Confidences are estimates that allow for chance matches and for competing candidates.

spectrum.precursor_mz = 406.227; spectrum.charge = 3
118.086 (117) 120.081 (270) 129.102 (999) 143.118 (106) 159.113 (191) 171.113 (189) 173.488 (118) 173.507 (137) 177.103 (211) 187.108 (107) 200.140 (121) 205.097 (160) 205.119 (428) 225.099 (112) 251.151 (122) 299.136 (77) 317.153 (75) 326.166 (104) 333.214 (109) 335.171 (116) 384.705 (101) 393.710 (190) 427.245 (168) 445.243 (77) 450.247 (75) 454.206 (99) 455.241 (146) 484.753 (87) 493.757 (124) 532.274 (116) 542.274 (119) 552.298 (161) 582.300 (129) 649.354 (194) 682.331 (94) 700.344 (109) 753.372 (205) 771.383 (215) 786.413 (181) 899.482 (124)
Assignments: 118.086 y_1; 205.119 y_2; 333.214 y_3; 649.354 y_7; 786.413 y_8; 393.710 y_8++; 552.298 y_11++; 171.113 b_2; 187.108 y_2-H2O; 384.705 y_8-H2O++; 143.118 a_2; 455.241 int(GFLH); 120.081 Imm-F
Leading candidate: LGFLHSGTAKSV
Estimated probability: 0.99
Modifications: none
Elemental formula: C55H89N15O16
Explained intensity: 35%
Bonds covered: 7 of 11
Order not fixed by the main ion series: F3-L4, S6-A9

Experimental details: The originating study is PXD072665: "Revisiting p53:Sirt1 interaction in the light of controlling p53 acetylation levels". Derived from Homo sapiens. Enzyme: trypsin. The experiment used HCD for fragmentation.